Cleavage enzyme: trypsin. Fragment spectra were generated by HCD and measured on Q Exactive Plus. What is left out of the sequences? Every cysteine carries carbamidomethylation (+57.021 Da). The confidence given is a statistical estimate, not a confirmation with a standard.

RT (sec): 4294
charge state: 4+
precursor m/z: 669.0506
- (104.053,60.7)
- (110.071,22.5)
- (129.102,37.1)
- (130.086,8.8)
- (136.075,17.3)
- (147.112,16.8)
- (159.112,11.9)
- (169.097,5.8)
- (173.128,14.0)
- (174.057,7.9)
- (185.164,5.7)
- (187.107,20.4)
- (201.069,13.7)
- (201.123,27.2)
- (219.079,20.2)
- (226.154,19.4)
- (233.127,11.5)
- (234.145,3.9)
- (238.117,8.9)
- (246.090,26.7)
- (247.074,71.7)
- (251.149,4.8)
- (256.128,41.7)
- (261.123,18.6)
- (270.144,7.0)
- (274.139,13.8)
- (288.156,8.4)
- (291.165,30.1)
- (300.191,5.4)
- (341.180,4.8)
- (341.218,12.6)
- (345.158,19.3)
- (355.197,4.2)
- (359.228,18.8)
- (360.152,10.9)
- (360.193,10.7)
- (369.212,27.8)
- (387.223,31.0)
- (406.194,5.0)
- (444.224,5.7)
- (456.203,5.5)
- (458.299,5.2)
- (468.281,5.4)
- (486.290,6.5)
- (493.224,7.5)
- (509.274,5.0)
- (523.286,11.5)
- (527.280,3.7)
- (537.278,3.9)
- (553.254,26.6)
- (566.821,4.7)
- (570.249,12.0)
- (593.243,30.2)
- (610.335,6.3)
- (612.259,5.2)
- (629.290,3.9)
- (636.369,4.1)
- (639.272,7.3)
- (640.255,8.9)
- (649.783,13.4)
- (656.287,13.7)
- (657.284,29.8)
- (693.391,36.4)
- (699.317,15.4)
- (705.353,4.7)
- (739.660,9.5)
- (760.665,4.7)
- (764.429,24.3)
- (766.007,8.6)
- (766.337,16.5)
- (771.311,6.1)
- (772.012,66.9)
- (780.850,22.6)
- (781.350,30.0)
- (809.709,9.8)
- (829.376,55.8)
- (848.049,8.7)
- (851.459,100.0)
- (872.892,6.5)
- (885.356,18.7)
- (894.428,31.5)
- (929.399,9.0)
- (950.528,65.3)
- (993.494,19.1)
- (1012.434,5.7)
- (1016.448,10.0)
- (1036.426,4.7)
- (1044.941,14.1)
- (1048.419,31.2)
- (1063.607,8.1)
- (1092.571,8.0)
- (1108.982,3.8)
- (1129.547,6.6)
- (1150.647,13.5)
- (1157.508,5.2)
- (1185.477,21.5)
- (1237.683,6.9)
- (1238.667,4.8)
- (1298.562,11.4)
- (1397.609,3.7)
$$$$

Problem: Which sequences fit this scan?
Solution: MDIPKDDNSPYVLHYNDYSDGSK
Confidence: 99%

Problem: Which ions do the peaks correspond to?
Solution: 147.112 y1 | 234.145 y2 | 291.165 y3 | 406.194 y4 | 493.224 y5 | 656.287 y6 | 771.311 y7 | 885.356 y8 | 1048.419 y9 | 1185.477 y10 | 593.243 y10(2+) | 1298.562 y11 | 649.783 y11(2+) | 699.317 y12(2+) | 780.850 y13(2+) | 829.376 y14(2+) | 553.254 y14(3+) | 872.892 y15(2+) | 1044.941 y18(2+) | 1108.982 y19(2+) | 739.660 y19(3+) | 1157.508 y20(2+) | 772.012 y20(3+) | 809.709 y21(3+) | 848.049 y22(3+) | 247.074 b2 | 929.399 b8 | 129.102 y1-H2O | 130.086 y1-NH3 | 274.139 y3-NH3 | 1036.426 y18-NH3(2+) | 456.203 b8-H2O(2+) | 219.079 a2 | 226.154 internal PK | 233.127 internal PY-CO | 251.149 internal LH | 261.123 internal PY | 341.180 internal PKD | 360.193 internal PYV | 570.249 internal PKDDN | 610.335 internal PYVLH | 657.284 internal PKDDNS | 104.053 immonium M | 110.071 immonium H | 136.075 immonium Y
Apparently also in the isolation window: MNVVIEDQFSR/2 at m/z 669.33, with 246.090 b2 | 345.158 b3 | 444.224 b4 | 537.278 y4 | 781.350 y6 | 894.428 y7 | 993.494 y8 | 1092.571 y9